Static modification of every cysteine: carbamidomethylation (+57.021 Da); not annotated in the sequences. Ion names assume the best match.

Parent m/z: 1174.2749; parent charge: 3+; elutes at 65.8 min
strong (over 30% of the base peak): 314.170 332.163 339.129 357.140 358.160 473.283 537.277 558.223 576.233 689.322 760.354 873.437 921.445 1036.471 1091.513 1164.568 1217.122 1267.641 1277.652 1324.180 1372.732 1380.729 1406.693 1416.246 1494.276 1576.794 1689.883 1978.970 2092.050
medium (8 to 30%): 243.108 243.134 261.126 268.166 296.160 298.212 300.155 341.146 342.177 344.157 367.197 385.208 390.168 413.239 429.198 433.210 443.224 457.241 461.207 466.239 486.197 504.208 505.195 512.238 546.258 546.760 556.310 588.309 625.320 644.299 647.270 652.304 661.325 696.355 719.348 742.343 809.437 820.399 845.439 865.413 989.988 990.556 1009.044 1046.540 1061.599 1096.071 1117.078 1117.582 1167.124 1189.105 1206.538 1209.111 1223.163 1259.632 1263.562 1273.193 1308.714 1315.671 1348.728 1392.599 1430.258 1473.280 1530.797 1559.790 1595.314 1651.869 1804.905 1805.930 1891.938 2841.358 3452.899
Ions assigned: internal GGQ at 243.108 | internal LE at 243.134 | internal M(+15.99)L at 261.126 | b3-CH4SO+ at 268.166 | internal IAI at 298.212 | internal DIA at 300.155 | b3+ at 332.163 | internal GGQV at 342.177 | internal TGGQ at 344.157 | internal LED at 358.160 | internal M(+15.99)LE at 390.168 | internal DIAI at 413.239 | internal EDIA at 429.198 | a4+ at 433.210 | b4+ at 461.207 | y4+ at 473.283 | internal M(+15.99)LED at 505.195 | b5-CH4SO+ at 512.238 | b5-H2O+ at 558.223 | b5+ at 576.233 | y5+ at 588.309 | b6-CH4SO+ at 625.320 | a6+ at 661.325 | b6+ at 689.322 | b7-CH4SO+ at 696.355 | y6+ at 719.348 | b7-H2O+ at 742.343 | b7+ at 760.354 | b8-CH4SO+ at 809.437 | y7+ at 820.399 | y15++ at 845.439 | b8+ at 873.437 | y8+ at 921.445 | y18++ at 989.988 | y9+ at 1036.471 | y19++ at 1046.540 | y20++ at 1096.071 | y10+ at 1164.568 | y23++ at 1217.122 | y11-H2O+ at 1259.632 | y24++ at 1267.641 | y11+ at 1277.652 | y25-NH3++ at 1315.671 | y25++ at 1324.180 | y26++ at 1380.729 | y12+ at 1406.693 | y27++ at 1416.246 | y14+ at 1576.794 | y15+ at 1689.883 | y16+ at 1804.905 | y17+ at 1891.938 | y18+ at 1978.970 | y19+ at 2092.050
Leading candidate: AM(+15.99)LEDIAILTGGQVISSDLGLELKDTTMDQLGR as its M+1 isotope (0.99)
Mods: oxidation on M2; Elemental formula: C149H255N39O54S2; Theoretical neutral mass: 3518.7848 Da; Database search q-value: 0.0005; Measured neutral mass: 3519.803 Da (M+1 peak); Order not fixed by the main ion series: A1-L3, G11-Q13, G20-L21, Q30-R33

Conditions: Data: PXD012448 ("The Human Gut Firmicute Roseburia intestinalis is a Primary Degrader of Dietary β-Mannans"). The sample under study is from Roseburia intestinalis L1-82. Sample conditions: strain: L1-82; genome: PRJNA30005; medium: YCFA with 0.5% glucose; time: mid-exponential phase. The protease here was trypsin. Instrument: Q Exactive (fragmentation by HCD).